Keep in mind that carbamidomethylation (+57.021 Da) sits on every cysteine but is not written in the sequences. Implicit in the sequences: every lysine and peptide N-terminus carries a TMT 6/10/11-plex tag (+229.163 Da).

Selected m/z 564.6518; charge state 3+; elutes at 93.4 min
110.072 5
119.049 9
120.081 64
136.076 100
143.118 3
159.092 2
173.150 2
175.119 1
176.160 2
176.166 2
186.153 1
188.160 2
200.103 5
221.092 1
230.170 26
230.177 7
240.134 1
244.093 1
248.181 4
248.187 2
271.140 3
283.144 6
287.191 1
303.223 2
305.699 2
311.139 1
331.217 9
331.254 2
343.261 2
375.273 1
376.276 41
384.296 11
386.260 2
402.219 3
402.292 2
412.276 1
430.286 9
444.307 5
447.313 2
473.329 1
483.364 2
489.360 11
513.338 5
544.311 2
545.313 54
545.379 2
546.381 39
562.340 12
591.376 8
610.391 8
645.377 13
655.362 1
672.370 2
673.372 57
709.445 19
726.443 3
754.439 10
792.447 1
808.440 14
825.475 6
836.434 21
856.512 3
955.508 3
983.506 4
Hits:
- TVDQYFYGIK 99%
Molecular formula: C75[13C]8H124N14[15N]2O21
Precursor mass error: -0.0 ppm
Explained intensity: 78%
Bonds covered: 9 of 9
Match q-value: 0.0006
Protein: Lysosomal alpha-mannosidase (MAN2B1, O00754)
Position in protein: 80-89
Stretches of unproven order: none
What each peak is: immonium Y at 136.076, immonium F at 120.081, b4 at 673.372, b3 at 545.313, y1 at 376.276, y3 at 546.381, whole tag at 230.170, b5 at 836.434, y4 at 709.445, a5 at 808.440, a4 at 645.377, y2 at 489.360, b1 at 331.217, b2 at 430.286, internal-YF-CO at 283.144, b6 at 983.506, a6 at 955.508, y5 at 856.512, a1 at 303.223, y9-H2O++ at 672.370, a2 at 402.292, internal-YF at 311.139, internal-DQ at 244.093, b4-H2O at 655.362, internal-YG at 221.092, b2-H2O at 412.276

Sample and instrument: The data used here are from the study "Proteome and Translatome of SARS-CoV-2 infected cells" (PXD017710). The sample derives from Homo sapiens. The digestion used trypsin. The instrument in this experiment was Q Exactive HF; ions were fragmented by HCD.